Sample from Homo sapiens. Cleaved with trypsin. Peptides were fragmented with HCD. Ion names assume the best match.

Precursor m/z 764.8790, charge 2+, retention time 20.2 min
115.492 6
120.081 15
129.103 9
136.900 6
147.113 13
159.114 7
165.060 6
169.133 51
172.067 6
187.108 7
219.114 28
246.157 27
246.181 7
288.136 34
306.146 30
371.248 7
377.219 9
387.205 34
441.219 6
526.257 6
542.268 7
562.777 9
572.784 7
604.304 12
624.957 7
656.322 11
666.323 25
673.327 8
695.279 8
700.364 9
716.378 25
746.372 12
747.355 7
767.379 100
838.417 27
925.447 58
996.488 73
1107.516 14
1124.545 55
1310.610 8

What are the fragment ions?
147.113 y1; 542.268 y5; 767.379 y7; 838.417 y8; 925.447 y9; 996.488 y10; 1124.545 y11; 562.777 y11²⁺; 219.114 b2; 306.146 b3; 604.304 b6; 129.103 y1-H2O; 1107.516 y11-NH3; 288.136 b3-H2O; 387.205 b4-H2O; 673.327 b7-H2O; 159.114 internal-SV-CO; 187.108 internal-SV; 120.081 imm(F)

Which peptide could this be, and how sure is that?
FASVQASAPQGNSHK (prob. 99%)

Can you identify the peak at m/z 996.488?
The identity of the m/z 996.488 peak is y10: the last 10 residues (ASAPQGNSHK), charge 1+.

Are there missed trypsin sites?
None present.

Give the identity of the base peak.
What appears at m/z 767.379 is y7, namely the last 7 residues (PQGNSHK), charge 1+.

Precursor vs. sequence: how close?
The error is +0.3 ppm relative to the theoretical m/z of 764.8788.